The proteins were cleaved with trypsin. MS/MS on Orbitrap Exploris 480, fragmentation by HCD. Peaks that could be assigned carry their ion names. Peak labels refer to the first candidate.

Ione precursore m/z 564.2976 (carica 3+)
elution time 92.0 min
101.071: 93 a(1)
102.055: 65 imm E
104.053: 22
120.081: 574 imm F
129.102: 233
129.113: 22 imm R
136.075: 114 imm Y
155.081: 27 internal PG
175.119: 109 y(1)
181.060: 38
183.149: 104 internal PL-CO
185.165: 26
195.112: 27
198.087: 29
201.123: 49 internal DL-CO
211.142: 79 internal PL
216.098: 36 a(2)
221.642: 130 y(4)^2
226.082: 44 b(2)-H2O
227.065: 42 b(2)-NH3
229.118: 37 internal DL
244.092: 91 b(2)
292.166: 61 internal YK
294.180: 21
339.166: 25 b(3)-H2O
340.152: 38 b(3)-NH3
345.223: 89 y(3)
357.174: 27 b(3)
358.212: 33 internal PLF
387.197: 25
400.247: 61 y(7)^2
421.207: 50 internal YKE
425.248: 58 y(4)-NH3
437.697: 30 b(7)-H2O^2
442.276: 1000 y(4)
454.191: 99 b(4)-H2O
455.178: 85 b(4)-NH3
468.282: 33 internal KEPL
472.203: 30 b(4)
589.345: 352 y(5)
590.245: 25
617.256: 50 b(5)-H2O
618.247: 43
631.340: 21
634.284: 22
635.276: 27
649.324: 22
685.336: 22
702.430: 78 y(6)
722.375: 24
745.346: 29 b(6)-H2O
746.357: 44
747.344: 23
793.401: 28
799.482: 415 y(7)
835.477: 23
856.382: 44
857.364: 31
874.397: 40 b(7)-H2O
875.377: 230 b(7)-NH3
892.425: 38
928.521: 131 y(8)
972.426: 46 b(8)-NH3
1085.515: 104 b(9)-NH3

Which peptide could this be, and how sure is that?
QDLDYKEPLFPGIR (confidence 99%)

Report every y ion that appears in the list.
y1, y3, y4, y5, y6, y7 and y8.

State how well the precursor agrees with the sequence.
From the calculated m/z, 564.2982, an error of -1.0 ppm follows.